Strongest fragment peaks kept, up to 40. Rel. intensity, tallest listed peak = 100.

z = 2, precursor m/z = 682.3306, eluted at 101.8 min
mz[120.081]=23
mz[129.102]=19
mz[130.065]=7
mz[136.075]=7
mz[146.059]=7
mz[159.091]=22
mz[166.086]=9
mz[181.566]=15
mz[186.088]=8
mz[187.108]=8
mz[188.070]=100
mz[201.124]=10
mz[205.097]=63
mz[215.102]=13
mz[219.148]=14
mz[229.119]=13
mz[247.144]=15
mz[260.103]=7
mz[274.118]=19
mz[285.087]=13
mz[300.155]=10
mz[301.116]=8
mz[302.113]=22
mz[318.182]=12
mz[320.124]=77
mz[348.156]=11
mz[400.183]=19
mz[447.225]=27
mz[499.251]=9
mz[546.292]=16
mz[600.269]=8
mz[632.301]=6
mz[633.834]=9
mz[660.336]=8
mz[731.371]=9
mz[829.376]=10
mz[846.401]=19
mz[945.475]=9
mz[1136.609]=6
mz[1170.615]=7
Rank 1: VFAEVNADVVDW
Posterior probability: 0.99
Formula: C63H90N14O20; Calculated monoisotopic mass: 1362.6456 Da; Matched intensity: 64%; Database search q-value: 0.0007; From protein: Protein-glutamine gamma-glutamyltransferase 2 (TGM2, P21980); Residues: 393-404; Measured neutral mass: 1362.647 Da
Ion assignments:
- y1, 205.097
- y2, 320.124
- b2, 247.144
- b3, 318.182
- b4, 447.225
- b5, 546.292
- b6, 660.336
- b7, 731.371
- b8, 846.401
- b9, 945.475
- y2-H2O, 302.113
- b8-NH3, 829.376
- a2, 219.148
- int NA, 186.088
- int DV-CO, 187.108
- int EV-CO, 201.124
- int DV, 215.102
- int EV, 229.119
- int AEV, 300.155
- int NAD, 301.116
- int FAE, 348.156
- int VNAD, 400.183
- immonium F, 120.081
- immonium W, 159.091

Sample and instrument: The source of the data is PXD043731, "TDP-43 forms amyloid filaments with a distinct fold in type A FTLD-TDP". The biological source of the sample is Homo sapiens. Cleaved with chymotrypsin. Run on Orbitrap Eclipse, fragmented with HCD.